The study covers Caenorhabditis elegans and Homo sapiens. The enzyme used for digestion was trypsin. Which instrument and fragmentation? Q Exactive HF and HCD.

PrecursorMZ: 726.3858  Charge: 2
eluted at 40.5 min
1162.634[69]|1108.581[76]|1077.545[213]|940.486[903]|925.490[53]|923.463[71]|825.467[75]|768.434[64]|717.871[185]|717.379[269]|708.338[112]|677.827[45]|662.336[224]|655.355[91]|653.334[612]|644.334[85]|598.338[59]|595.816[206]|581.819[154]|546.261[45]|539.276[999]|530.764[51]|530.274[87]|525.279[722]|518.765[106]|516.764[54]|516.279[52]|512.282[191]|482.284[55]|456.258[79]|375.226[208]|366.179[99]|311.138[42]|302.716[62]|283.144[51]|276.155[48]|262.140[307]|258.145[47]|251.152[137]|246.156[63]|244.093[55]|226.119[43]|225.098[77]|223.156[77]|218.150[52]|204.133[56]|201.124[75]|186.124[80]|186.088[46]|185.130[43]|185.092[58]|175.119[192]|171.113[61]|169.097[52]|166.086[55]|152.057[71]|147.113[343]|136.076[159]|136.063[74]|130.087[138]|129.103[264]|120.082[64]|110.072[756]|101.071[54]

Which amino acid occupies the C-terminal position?
K, lysine.

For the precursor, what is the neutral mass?
(m/z − 1.00728) × 2 = 1450.757 Da.

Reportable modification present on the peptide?
The answer is no.

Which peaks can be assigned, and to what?
147.11 -> y1+, 262.14 -> y2+, 375.23 -> y3+, 512.28 -> y4+, 925.49 -> y9+, 456.26 -> b4+, 598.34 -> b6+, 655.36 -> b7+, 768.43 -> b8+, 825.47 -> b9+, 940.49 -> b10+, 1077.55 -> b11+, 539.28 -> b11++, 595.82 -> b12++, 653.33 -> b13++, 129.10 -> y1-H2O+, 130.09 -> y1-NH3+, 923.46 -> b10-NH3+, 530.27 -> b11-H2O++, 530.76 -> b11-NH3++, 644.33 -> b13-H2O++, 717.38 -> p-H2O++, 717.87 -> p-NH3++, 171.11 -> internal-VA, 223.16 -> internal-HI-CO, 251.15 -> internal-HI, 366.18 -> internal-DHI, 110.07 -> imm. H

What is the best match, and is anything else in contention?
RVAEAAGLGDHIDK (99%)

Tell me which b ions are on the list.
b4, b6, b7, b8, b9, b10, b11, b12 and b13.

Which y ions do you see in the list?
y1, y2, y3, y4 and y9.